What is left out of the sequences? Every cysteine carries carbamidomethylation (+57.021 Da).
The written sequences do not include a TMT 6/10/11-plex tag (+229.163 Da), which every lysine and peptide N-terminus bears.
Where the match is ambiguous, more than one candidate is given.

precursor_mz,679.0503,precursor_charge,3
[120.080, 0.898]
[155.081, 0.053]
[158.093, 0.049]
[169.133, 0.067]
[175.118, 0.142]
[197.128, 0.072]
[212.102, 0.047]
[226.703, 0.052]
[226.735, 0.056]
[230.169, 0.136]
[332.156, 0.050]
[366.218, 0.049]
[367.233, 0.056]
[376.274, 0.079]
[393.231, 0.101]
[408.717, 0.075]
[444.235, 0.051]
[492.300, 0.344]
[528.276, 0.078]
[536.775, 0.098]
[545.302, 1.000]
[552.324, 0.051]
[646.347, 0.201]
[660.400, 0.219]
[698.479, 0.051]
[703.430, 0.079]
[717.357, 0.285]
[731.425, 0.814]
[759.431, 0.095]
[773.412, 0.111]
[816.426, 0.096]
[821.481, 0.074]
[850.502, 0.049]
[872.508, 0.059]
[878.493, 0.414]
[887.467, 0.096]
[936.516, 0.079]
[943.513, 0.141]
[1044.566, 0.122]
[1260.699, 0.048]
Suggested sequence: YVPAAFLTGLLDPVSSR (confidence 0.99)
Modifications: only the fixed ones
Elemental formula: C92[13C]4H152N21[15N]O26
Mass error: -3.0 ppm
Matched intensity: 70%
Bonds covered: 9 of 16
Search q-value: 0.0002
Measured neutral mass: 2034.129 Da
Order taken from the database: P3-A5, G9-L10, L11-D12, P13-S16
Peaks accounted for:
- Imm-F, 120.08
- y1-NH3, 158.09
- int. VP-CO, 169.13
- y1, 175.12
- int. VP, 197.13
- tag ion, 230.17
- y3-NH3, 332.16
- b1, 393.23
- b2, 492.30
- y5-NH3, 528.28
- y5, 545.30
- a5, 703.43
- b5, 731.43
- y7, 773.41
- a6, 850.50
- b6, 878.49
- y9, 943.51
- y10, 1044.57

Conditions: The specimen is from Arabidopsis thaliana. Conditions of this sample: material: whole seedlings. Protease used: trypsin. Spectra were acquired by HCD fragmentation; the instrument was Q Exactive.